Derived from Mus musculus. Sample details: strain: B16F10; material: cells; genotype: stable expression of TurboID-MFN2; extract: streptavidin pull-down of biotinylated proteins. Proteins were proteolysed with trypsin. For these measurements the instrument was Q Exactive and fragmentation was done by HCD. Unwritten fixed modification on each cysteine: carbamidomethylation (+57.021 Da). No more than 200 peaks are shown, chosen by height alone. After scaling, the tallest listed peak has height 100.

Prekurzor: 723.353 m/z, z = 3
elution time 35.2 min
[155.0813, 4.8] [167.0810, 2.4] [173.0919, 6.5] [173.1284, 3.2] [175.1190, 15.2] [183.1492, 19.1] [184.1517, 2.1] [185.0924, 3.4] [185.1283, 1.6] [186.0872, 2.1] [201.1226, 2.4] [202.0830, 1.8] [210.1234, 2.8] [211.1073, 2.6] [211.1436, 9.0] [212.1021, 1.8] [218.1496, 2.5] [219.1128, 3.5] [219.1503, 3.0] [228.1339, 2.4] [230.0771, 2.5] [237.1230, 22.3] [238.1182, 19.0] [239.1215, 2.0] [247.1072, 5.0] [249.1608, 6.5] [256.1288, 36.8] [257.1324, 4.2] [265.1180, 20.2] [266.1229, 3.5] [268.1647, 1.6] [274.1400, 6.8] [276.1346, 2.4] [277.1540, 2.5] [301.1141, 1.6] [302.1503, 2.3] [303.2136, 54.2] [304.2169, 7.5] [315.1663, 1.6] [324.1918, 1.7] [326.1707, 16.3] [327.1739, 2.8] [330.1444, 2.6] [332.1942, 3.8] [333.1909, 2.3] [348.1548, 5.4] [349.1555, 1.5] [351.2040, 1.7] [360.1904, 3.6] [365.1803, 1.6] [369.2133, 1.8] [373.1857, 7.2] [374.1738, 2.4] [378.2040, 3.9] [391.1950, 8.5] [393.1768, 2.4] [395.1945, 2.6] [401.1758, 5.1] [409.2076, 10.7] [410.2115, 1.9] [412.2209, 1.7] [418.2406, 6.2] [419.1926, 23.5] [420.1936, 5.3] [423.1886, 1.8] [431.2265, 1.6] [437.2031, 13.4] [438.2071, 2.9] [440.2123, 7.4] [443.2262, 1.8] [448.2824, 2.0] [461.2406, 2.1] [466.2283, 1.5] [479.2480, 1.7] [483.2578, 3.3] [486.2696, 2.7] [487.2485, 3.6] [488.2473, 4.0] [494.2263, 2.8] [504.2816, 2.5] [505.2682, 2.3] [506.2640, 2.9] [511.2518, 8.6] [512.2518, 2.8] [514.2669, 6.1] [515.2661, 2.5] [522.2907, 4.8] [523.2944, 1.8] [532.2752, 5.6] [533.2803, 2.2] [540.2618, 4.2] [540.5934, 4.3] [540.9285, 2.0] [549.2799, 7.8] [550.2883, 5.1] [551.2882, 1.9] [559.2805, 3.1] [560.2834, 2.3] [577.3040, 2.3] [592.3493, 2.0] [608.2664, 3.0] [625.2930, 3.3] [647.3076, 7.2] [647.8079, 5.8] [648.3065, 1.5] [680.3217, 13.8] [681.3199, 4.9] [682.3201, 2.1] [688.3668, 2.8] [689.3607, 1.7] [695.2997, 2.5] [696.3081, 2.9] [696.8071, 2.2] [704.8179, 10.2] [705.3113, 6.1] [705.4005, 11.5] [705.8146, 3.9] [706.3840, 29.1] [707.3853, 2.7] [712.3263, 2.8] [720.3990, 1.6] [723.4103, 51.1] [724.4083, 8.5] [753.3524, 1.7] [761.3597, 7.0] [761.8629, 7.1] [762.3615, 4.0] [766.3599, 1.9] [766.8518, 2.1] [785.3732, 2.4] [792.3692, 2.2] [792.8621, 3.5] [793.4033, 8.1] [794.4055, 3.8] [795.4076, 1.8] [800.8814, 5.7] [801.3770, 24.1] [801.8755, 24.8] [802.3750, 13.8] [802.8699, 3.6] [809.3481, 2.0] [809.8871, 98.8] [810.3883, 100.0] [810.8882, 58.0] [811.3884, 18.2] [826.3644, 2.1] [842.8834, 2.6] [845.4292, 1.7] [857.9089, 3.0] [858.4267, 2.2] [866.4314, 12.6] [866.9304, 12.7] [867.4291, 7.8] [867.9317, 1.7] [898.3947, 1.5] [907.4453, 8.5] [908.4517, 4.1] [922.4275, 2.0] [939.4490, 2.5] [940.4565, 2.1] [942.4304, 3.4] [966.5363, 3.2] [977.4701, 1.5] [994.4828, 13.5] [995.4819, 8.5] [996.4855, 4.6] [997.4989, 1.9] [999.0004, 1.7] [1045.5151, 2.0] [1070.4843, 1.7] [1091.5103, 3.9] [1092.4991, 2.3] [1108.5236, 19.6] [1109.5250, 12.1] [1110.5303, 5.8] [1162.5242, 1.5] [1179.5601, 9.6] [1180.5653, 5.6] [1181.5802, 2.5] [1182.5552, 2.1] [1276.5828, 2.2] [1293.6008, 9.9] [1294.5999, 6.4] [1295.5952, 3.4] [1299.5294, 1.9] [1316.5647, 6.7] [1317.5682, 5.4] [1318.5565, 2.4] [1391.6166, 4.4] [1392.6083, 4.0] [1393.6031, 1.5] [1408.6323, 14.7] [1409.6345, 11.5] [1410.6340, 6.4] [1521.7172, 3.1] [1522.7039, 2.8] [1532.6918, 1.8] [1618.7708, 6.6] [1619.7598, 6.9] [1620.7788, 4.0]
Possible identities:
- ATTYIPLDNANSNLMMDKR (confidence 99%)
Formula: C91H150N26O31S2; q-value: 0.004; Measured neutral mass: 2167.037 Da; Residues the ladder does not order: A1-T2
Assigned peaks:
mz,ion
175.1190,y1+
303.2136,y2+
418.2406,y3+
549.2799,y4+
680.3217,y5+
793.4033,y6+
907.4453,y7+
994.4828,y8+
1108.5236,y9+
1179.5601,y10+
1293.6008,y11+
647.3076,y11++
1408.6323,y12+
704.8179,y12++
1521.7172,y13+
761.3597,y13++
1618.7708,y14+
809.8871,y14++
866.4314,y15++
173.0919,b2+
274.1400,b3+
437.2031,b4+
1162.5242,y10-NH3+
1276.5828,y11-NH3+
1391.6166,y12-NH3+
696.3081,y12-NH3++
800.8814,y14-H2O++
801.3770,y14-NH3++
857.9089,y15-NH3++
939.4490,y16-NH3++
155.0813,b2-H2O+
256.1288,b3-H2O+
419.1926,b4-H2O+
532.2752,b5-H2O+
409.2076,a4+
183.1492,int(IP-CO)
186.0872,int(NA)
202.0830,int(NS)
211.1436,int(IP)
228.1339,int(NL)
230.0771,int(DN)
237.1230,int(TY-CO)
247.1072,int(TY-H2O)
249.1608,int(YI-CO)
265.1180,int(TY)
277.1540,int(YI)
301.1141,int(DNA)
315.1663,int(SNL)
326.1707,int(PLD)
360.1904,int(TYI-H2O)
378.2040,int(TYI)
440.2123,int(PLDN)
479.2480,int(TTYI)
511.2518,int(PLDNA)
625.2930,int(PLDNAN)
184.1517,int(IP-CO) isotope
257.1324,b3-H2O+ isotope
266.1229,int(TY) isotope
304.2169,y2+ isotope
327.1739,int(PLD) isotope
410.2115,a4+ isotope
420.1936,b4-H2O+ isotope
438.2071,b4+ isotope
512.2518,int(PLDNA) isotope
533.2803,b5-H2O+ isotope
550.2883,y4+ isotope
551.2882,y4+ 2nd isotope
647.8079,y11++ isotope
648.3065,y11++ 2nd isotope
681.3199,y5+ isotope
682.3201,y5+ 2nd isotope
696.8071,y12-NH3++ isotope
761.8629,y13++ isotope
762.3615,y13++ 2nd isotope
794.4055,y6+ isotope
795.4076,y6+ 2nd isotope
801.8755,y14-NH3++ isotope
802.3750,y14-NH3++ 2nd isotope
802.8699,y14-NH3++ 3rd isotope
810.3883,y14++ isotope
810.8882,y14++ 2nd isotope
811.3884,y14++ 3rd isotope
866.9304,y15++ isotope
867.4291,y15++ 2nd isotope
867.9317,y15++ 3rd isotope
908.4517,y7+ isotope
995.4819,y8+ isotope
996.4855,y8+ 2nd isotope
1109.5250,y9+ isotope
1110.5303,y9+ 2nd isotope
1180.5653,y10+ isotope
1294.5999,y11+ isotope
1295.5952,y11+ 2nd isotope
1392.6083,y12-NH3+ isotope
1393.6031,y12-NH3+ 2nd isotope
1409.6345,y12+ isotope
1410.6340,y12+ 2nd isotope